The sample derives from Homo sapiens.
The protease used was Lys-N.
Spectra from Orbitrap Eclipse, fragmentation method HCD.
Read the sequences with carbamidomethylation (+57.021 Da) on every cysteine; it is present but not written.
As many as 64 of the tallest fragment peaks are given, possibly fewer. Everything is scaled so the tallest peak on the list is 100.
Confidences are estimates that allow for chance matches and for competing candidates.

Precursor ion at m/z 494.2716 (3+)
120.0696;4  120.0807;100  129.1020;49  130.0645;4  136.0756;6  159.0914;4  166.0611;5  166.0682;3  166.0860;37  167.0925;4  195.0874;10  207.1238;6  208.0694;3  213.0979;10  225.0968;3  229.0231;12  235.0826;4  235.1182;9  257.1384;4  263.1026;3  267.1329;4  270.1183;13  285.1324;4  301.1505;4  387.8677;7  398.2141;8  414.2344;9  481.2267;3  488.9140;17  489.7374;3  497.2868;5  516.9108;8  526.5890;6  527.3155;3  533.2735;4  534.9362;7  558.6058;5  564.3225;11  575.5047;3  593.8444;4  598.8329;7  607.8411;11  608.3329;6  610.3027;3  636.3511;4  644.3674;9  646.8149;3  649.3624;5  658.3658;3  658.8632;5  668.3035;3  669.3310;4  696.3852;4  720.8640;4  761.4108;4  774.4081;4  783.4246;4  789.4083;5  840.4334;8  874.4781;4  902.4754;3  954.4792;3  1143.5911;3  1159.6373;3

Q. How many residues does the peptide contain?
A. Peptide length = 13 residues.

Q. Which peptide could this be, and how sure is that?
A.
#1 KGDIITIRTESTF 99%

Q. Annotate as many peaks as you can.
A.
mz,ion
166.0860,y1
267.1329,y2
954.4792,y8
301.1505,b3
414.2344,b4
527.3155,b5
564.3225,b10 2+
607.8411,b11 2+
658.3658,b12 2+
598.8329,b11-H2O 2+
649.3624,b12-H2O 2+
120.0807,imm. F
658.8632,b12 2+ iso1

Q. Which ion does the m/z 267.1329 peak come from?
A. Peak m/z 267.1329 -> y2: the last 2 residues (TF), charge 1+.

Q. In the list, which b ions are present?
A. b3, b4, b5, b10, b11 and b12.

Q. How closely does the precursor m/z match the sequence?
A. Computed m/z 494.2717, giving -0.2 ppm error.